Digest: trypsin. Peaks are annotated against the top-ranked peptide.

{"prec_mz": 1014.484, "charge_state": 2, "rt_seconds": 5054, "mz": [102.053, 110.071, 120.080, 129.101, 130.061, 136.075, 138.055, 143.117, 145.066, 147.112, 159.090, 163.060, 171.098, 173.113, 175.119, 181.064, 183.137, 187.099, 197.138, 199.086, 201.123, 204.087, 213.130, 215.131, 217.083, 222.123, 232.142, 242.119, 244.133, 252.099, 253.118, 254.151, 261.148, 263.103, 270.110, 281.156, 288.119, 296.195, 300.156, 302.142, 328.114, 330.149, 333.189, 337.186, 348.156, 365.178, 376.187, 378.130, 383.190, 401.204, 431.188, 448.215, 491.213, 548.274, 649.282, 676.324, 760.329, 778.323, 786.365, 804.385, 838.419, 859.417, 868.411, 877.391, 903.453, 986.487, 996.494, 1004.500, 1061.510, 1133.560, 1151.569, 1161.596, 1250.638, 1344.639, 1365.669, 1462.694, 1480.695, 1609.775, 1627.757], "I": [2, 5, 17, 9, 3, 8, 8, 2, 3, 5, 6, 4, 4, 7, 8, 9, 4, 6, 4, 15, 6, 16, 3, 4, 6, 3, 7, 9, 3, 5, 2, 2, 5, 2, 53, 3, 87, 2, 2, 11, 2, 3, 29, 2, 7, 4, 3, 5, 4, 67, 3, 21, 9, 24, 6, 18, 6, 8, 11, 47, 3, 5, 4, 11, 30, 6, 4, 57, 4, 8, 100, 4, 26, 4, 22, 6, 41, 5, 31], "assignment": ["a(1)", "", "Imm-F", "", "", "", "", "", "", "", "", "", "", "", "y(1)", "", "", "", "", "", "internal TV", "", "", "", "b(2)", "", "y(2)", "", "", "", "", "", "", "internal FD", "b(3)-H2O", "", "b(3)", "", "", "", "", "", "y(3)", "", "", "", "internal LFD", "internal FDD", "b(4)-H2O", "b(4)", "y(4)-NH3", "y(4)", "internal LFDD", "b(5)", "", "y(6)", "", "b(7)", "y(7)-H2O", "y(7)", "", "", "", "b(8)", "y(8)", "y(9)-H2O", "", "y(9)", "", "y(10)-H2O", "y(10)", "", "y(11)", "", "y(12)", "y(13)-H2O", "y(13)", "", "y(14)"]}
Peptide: [Acetyl]-SSALFDDVFTVQEVDTGR (very strong, 99%)
PTMs: acetylation on the N-terminus | Matched intensity: 77% | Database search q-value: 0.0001 | Residues the ladder does not order: S1-S2, E13-V14